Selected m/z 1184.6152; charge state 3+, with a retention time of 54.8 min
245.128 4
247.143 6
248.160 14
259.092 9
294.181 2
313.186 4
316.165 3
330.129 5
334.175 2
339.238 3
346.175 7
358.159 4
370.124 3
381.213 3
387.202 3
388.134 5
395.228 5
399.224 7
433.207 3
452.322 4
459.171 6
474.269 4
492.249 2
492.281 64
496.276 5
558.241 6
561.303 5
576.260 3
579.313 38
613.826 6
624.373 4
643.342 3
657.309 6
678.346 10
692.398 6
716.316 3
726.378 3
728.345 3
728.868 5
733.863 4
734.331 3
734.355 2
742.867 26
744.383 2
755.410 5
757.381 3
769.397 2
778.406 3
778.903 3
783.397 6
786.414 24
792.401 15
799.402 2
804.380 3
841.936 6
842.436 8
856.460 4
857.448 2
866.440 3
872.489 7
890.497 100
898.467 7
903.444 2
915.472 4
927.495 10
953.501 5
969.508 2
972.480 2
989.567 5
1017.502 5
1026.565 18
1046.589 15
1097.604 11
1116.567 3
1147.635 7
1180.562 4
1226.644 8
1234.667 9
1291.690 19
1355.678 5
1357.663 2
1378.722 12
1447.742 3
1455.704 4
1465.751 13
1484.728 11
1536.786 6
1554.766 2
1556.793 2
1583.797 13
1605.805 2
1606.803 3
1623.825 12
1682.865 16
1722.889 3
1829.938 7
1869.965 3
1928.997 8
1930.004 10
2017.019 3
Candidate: KPLLGDMTAVAEEEVVFVSASSGSTGVPTLSPFTK
Confidence: 0.99
Other contenders: none close
Intensity explained: 82%
Cleavages seen: 29 of 34
Protein match: Phenylacetate--CoA ligase (Cthe_2792, A3DJ62)
Species: Acetivibrio thermocellus
Observed mass: 3550.824 Da
Order taken from the database: K1-L3, G5-D6, P28-T29, T34-K35
Ion assignments:
890.497 → y8
492.281 → y4
579.313 → y5
742.867 → b14++
1291.690 → y13
1026.565 → b10
1682.865 → b16
792.401 → b15++
1046.589 → y10
248.160 → y2
1465.751 → y15
1583.797 → b15
1623.825 → y17
1378.722 → y14
1097.604 → b11
1484.728 → b14
1930.004 → b18 13C
678.346 → b13++
927.495 → b9
259.092 → internal EE
1234.667 → y12
842.436 → b16++ 13C
1928.997 → b18
1226.644 → b12
1147.635 → y11
346.175 → internal PFT
872.489 → y8-H2O
1829.938 → b17
399.224 → internal LLGD
692.398 → y6
459.171 → internal AEEE
613.826 → b12++
841.936 → b16++
783.397 → b15-H2O++
247.143 → internal VF
1536.786 → y16
395.228 → y3
755.410 → b7
989.567 → y9
330.129 → internal AEE
496.276 → internal PLLGD
561.303 → y5-H2O
1355.678 → b13
388.134 → internal EEE
474.269 → y4-H2O
915.472 → b17++
624.373 → b6
856.460 → b8
452.322 → b4
245.128 → internal PF
733.863 → b14-H2O++
358.159 → internal EEV
1722.889 → y18
316.165 → internal FVS-H2O
433.207 → internal SPFT
339.238 → b3
643.342 → internal PTLSPF
1606.803 → y17-NH3
1869.965 → y19
1447.742 → y15-H2O
370.124 → internal EEE-H2O
334.175 → internal FVS
734.355 → b14-NH3++
1605.805 → y17-H2O

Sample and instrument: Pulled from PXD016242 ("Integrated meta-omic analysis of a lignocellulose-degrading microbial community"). Experimental condition: organism: SEM1b microbial consortium (Ruminiclostridium thermocellum, Coprothermobacter proteolyticus, Methanothermobacter thermautotrophicus and others); material: cells from culture; medium: spruce cellulose medium; time: 18 h. Proteins were proteolysed with trypsin. The fragmentation method was HCD, and the measurements were made on Q Exactive.